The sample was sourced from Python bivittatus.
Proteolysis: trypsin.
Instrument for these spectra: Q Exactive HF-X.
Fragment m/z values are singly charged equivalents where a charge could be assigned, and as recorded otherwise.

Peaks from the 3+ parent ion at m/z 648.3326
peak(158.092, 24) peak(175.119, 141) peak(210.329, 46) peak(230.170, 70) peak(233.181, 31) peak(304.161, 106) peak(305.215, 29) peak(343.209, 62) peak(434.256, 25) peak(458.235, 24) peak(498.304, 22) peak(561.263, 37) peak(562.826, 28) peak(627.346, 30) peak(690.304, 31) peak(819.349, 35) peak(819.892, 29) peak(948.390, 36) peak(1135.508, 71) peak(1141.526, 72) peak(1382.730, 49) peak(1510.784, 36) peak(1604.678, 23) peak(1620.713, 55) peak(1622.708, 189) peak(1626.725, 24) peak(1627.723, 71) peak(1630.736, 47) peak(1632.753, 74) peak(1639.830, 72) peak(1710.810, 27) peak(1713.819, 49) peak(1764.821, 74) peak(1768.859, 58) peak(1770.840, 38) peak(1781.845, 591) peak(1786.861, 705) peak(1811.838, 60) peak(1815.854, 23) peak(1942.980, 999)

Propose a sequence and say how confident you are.
[TMTpro]-EK[TMTpro]EEEEQEER
Confidence in the match: 99%

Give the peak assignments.
prec = 1942.980, y1 = 175.119, y2 = 304.161, b8 = 1639.830, b9 = 1768.859, b6 = 1382.730, y4 = 561.263, y7 = 948.390, b7 = 1510.784, y6 = 819.349, y5 = 690.304, b5^2 = 627.346, whole tag = 305.215, b4^2 = 562.826, b1 = 434.256, y1-NH3 = 158.092, b3^2 = 498.304

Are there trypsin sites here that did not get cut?
1, on the C-terminal side of K2.

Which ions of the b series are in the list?
b1, b3, b4, b5, b6, b7, b8 and b9.